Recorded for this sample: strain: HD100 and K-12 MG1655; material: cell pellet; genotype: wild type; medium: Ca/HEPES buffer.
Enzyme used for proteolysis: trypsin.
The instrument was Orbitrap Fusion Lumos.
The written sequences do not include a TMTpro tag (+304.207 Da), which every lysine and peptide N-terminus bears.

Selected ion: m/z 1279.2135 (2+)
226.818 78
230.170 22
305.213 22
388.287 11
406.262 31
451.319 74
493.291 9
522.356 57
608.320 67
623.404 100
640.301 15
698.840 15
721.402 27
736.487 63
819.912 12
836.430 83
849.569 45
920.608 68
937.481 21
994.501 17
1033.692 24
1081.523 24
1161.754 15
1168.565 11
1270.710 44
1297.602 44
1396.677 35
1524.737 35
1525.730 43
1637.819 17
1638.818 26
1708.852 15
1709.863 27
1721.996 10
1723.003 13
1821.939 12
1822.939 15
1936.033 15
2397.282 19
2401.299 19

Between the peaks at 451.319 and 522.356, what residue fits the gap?
A difference of 71.037 is observed; it matches alanine (A), residue mass 71.037.

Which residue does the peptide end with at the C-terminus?
Lysine, symbol K.

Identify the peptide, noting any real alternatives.
TSDLDTGSSEVQIALLTAK, probability 99%

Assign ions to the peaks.
y1 +K: 451.319
y2 +A: 522.356
y3 +T: 623.404
y4 +L: 736.487
y5 +L: 849.569
y6 +A: 920.608
y7 +I: 1033.692
y8 +Q: 1161.754
y14: 1721.996
b1 +T: 406.262
b2 +S: 493.291
b3 +D: 608.320
b4 +L: 721.402
b5 +D: 836.430
b6 +T: 937.481
b7 +G: 994.501
b8 +S: 1081.523
b9 +S: 1168.565
b10 +E: 1297.602
b11 +V: 1396.677
b12 +Q: 1524.737
b13 +I: 1637.819
b14 +A: 1708.852
b15 +L: 1821.939
p-17^2: 1270.710
tag ion: 305.213
b12 iso1: 1525.730
b13 iso1: 1638.818
b14 iso1: 1709.863
y14 iso1: 1723.003
b15 iso1: 1822.939

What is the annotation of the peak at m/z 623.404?
m/z 623.404 is assigned as y3, that is, the last 3 residues (TAK), charge 1+.